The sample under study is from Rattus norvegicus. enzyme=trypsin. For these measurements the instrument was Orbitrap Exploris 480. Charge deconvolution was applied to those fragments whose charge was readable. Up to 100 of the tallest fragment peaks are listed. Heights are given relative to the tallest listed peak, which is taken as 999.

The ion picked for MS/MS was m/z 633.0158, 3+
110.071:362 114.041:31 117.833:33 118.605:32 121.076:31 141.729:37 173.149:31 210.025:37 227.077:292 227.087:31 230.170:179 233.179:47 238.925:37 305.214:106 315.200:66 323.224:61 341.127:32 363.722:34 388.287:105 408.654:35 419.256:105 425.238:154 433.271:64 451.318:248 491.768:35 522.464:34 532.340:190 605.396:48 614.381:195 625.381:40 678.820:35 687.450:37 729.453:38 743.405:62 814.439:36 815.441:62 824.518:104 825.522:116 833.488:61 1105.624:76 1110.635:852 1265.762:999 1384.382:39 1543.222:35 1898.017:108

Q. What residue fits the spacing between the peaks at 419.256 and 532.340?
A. That is a gap of 113.084, so it matches leucine or isoleucine (L/I) (residue mass 113.084).

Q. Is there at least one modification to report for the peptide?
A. Yes. Present: a TMTpro tag on the N-terminus, oxidation on M4, carbamidomethylation on C5 and a TMTpro tag on K10.

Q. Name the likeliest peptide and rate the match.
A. [+304.2071]-NLPM[+15.9949]C[+57.0215]HPLYK[+304.2071], probability 0.99

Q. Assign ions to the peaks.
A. 110.071 [immonium H], 305.214 [cleaved tag], 419.256 [b1], 451.318 [y1], 532.340 [b2], 614.381 [y2], 824.518 [y4]

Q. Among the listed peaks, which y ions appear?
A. y1, y2 and y4.

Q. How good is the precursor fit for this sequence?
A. Compared with the calculated m/z (633.0155), the error amounts to +0.5 ppm.

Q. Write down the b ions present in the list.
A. b1 and b2.